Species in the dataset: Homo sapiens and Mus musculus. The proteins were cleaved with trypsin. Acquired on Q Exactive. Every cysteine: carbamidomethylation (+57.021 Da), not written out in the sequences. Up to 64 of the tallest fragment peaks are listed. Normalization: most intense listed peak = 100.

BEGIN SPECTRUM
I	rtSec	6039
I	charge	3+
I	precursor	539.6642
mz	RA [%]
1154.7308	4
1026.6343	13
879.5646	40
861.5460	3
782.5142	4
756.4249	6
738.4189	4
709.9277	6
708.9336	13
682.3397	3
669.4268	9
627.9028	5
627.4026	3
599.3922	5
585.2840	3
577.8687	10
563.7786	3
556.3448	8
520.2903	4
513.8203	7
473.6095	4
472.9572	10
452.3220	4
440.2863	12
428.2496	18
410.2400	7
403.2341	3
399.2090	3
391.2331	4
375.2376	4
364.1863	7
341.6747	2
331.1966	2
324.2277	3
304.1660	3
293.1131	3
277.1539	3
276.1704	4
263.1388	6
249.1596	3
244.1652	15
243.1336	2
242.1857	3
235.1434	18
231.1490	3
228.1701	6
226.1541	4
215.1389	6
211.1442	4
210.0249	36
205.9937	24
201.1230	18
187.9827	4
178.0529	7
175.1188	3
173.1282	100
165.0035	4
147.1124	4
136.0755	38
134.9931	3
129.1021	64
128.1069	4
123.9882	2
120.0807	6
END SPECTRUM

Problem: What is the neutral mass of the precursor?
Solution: The neutral mass is 1615.971 Da, from (m/z − 1.00728) × 3.

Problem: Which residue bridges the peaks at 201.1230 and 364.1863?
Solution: The distance between the peaks is 163.0633, which fits the residue mass of tyrosine (Y), 163.0633.

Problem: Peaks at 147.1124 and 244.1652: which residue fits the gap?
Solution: The spacing comes out at 97.0528. That corresponds to proline (P), residue mass 97.0528.

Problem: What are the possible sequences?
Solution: {"SIYVKFPLLKPSPK": "99%"}

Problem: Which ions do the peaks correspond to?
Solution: 120.0807 = imm. F, 129.1021 = y1-H2O, 136.0755 = imm. Y, 147.1124 = y1, 173.1282 = a2, 201.1230 = b2, 211.1442 = internal PL, 226.1541 = y2-H2O, 228.1701 = internal VK, 235.1434 = internal YV-CO, 242.1857 = internal LK, 244.1652 = y2, 249.1596 = internal IY-CO, 263.1388 = internal YV, 276.1704 = internal KF, 277.1539 = internal IY, 324.2277 = internal PLL, 331.1966 = y3, 364.1863 = b3, 375.2376 = internal VKF, 391.2331 = internal YVK, 410.2400 = y4-H2O, 428.2496 = y4, 440.2863 = y8++, 452.3220 = internal PLLK, 472.9572 = y12+++, 513.8203 = y9++, 556.3448 = y5, 577.8687 = y10++, 627.4026 = y11++, 627.9028 = y11++ M+1, 669.4268 = y6, 708.9336 = y12++, 738.4189 = b6, 782.5142 = y7, 879.5646 = y8, 1026.6343 = y9, 1154.7308 = y10